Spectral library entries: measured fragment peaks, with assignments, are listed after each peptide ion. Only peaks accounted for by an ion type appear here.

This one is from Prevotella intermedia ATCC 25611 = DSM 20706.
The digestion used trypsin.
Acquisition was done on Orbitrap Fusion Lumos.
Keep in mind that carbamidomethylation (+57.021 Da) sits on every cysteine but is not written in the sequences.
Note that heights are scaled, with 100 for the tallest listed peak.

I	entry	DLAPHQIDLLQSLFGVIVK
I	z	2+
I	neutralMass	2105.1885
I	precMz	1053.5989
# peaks
120.080 = 51% "imm. F"
129.102 = 69% "y1-H2O"
147.113 = 99% "y1"
201.123 = 63% "a2"
229.119 = 99% "b2"
246.181 = 77% "y2"
359.266 = 79% "y3"
363.178 = 100% "internal PHQ"
476.259 = 39% "internal PHQI"
515.356 = 46% "y5"
591.289 = 41% "internal PHQID"
662.327 = 84% "b6"
666.348 = 49% "b12^2"
666.850 = 49% "b12^2 iso1"
704.375 = 38% "internal PHQIDL"
775.413 = 63% "b7"
904.031 = 42% "y16^2"
904.528 = 59% "y16^2 iso1"
1003.522 = 89% "b9"
1444.882 = 61% "y13"
1572.940 = 40% "y14"
END
Certainty: near certain, 99%